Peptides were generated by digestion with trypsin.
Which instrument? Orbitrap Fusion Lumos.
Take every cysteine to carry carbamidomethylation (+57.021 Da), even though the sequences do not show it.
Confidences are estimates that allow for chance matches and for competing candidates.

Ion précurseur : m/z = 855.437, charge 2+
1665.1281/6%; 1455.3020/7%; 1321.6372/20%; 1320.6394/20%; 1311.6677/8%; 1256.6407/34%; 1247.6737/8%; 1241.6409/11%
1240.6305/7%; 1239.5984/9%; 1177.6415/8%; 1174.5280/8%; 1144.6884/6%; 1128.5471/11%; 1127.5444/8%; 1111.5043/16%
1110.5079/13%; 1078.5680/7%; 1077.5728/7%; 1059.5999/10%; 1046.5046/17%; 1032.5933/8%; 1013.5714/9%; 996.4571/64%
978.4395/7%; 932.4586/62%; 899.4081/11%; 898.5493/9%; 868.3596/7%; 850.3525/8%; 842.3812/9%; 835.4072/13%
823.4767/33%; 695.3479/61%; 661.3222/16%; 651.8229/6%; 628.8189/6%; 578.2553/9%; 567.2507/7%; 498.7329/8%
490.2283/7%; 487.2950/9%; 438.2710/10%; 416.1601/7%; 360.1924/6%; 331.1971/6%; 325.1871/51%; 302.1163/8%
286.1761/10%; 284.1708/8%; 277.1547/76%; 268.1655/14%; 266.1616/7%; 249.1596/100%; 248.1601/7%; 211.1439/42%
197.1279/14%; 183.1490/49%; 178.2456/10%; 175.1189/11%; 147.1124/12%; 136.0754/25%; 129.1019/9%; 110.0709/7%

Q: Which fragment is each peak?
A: y1 at 147.11; y2 at 284.17; y6 at 695.35; y7 at 842.38; y8 at 899.41; y9 at 996.46; y9^2 at 498.73; y10 at 1110.51; y12 at 1320.64; b2 at 277.15; b4 at 487.30; b11 at 1240.63; y1-H2O at 129.10; y2-H2O at 266.16; y8-CH4SO at 835.41; y9-CH4SO at 932.46; y9-H2O at 978.44; y9-NH3^2 at 490.23; y10-CH4SO at 1046.50; y12-CH4SO at 1256.64; y12-H2O^2 at 651.82; a2 at 249.16; internal LP-CO at 183.15; internal LP at 211.14; internal PGM(ox) at 302.12; internal PIN at 325.19; internal NPGM(ox) at 416.16; internal LPIN at 438.27; immonium H at 110.07; immonium Y at 136.08; y10 13C at 1111.50; b11 13C at 1241.64; y12 13C at 1321.64

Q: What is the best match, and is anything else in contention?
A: YILPINPGM(ox)PQDAHK, probability 0.99

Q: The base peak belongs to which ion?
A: Peak m/z 249.1596 -> a2: the first 2 residues (YI), charge 1+, minus CO.